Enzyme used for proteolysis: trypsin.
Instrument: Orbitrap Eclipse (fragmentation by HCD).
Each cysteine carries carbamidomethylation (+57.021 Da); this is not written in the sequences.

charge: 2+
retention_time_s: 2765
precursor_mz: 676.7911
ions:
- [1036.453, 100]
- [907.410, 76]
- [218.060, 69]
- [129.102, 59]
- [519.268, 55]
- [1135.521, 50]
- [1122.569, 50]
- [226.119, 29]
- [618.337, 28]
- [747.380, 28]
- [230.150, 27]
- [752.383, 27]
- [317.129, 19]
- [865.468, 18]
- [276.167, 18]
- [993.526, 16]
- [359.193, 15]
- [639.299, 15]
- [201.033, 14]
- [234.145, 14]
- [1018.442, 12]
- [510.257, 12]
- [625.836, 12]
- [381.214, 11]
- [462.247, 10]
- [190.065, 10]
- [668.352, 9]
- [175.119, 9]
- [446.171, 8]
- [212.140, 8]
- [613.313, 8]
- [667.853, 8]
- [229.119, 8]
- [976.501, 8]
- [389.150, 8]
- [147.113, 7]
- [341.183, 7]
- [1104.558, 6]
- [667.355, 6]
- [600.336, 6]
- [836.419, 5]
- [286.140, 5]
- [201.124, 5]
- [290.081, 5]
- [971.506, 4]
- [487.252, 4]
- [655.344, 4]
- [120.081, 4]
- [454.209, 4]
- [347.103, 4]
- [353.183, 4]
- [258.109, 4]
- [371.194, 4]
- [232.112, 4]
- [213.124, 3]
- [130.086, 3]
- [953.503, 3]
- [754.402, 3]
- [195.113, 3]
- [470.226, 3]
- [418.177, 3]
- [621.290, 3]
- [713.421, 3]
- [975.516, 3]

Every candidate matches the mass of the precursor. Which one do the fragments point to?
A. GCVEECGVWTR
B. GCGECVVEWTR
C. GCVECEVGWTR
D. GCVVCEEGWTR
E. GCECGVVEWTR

The peptide is GCVECEVGWTR (C). Matched b and y ions stand at 11 for A, 5 for B, 13 for C, 8 for D and 6 for E.

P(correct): 99%
Labelled peaks: y1 at 175.12 | a2 at 190.07 | int. VE-CO at 201.12 | b2 at 218.06 | int. VE at 229.12 | y2 at 276.17 | int. EVG at 286.14 | int. EC at 290.08 | b3 at 317.13 | int. CVE at 389.15 | a4 at 418.18 | b4 at 446.17 | y7++ at 454.21 | y3 at 462.25 | y4 at 519.27 | y5 at 618.34 | y6 at 747.38 | y7 at 907.41 | y8-H2O at 1018.44 | y8 at 1036.45 | y9 at 1135.52
Probable co-eluting peptide: TKEQILEEFSK (2+, m/z 676.36): y1 at 147.11 | b2 at 230.15 | y2 at 234.15 | b3 at 359.19 | y3 at 381.21 | b4 at 487.25 | y4 at 510.26 | b5 at 600.34 | y5 at 639.30 | b6 at 713.42 | y6 at 752.38 | y7 at 865.47 | b8 at 971.51 | y8 at 993.53 | y9 at 1122.57